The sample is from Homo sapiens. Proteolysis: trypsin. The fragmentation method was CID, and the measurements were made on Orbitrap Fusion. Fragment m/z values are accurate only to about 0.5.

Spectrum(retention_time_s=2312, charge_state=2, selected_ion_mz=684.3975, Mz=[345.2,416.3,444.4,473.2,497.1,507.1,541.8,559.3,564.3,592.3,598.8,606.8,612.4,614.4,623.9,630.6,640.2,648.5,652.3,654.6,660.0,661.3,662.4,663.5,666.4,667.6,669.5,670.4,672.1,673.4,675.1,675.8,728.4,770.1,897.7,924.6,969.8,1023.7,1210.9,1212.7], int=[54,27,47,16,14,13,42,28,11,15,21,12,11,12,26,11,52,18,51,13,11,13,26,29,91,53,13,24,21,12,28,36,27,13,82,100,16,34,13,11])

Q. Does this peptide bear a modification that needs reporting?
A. Yes. Modification(s): a TMT 6/10/11-plex tag on the N-terminus and acetylation on K9.

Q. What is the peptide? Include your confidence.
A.
* [TMT6plex]-DVPVPTNAK[Acetyl]R [0.95]

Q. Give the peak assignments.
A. y2 or b1 = 345.2, y3 or a2 = 416.3, b2 = 444.4, a4 = 612.4, y5-NH3 = 614.4, b4 = 640.2, precursor-H2O++ = 675.8, y6 = 728.4, y8 = 924.6, y9 = 1023.7

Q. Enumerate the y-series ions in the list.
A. y6, y8 and y9.

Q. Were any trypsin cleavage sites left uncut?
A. Missed sites: 0.